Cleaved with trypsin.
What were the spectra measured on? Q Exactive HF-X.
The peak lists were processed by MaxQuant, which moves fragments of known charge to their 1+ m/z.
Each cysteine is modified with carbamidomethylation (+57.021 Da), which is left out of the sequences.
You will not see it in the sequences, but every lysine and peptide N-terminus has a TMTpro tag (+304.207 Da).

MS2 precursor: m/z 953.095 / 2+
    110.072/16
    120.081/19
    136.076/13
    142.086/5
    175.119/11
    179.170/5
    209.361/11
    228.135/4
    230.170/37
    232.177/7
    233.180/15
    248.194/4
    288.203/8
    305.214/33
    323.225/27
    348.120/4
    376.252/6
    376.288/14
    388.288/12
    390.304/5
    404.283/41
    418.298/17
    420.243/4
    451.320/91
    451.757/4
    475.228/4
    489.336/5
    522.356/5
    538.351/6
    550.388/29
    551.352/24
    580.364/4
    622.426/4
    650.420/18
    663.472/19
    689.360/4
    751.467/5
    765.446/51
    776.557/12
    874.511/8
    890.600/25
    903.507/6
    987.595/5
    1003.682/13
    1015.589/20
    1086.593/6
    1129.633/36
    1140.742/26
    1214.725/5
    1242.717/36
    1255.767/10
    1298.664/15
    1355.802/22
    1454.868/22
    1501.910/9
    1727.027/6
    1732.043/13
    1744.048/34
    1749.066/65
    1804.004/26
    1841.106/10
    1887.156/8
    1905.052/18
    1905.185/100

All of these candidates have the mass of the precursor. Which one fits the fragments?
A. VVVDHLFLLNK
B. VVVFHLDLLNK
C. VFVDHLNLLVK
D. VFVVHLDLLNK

The answer is C. A count of matched b and y ions gives 5 for A, 5 for B, 19 for C and 8 for D.

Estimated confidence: 0.99
Peak annotations:
110.072: imm H
120.081: imm F
228.135: internal LN
305.214: tag ion
376.288: a1
404.283: b1
451.320: y1
451.757: b5(2+)
550.388: y2
551.352: b2
622.426: a3
650.420: b3
663.472: y3
765.446: b4
776.557: y4
890.600: y5
987.595: a6
1003.682: y6
1015.589: b6
1129.633: b7
1140.742: y7
1214.725: a8
1242.717: b8
1255.767: y8
1355.802: b9
1454.868: b10
1501.910: y10
1905.185: prec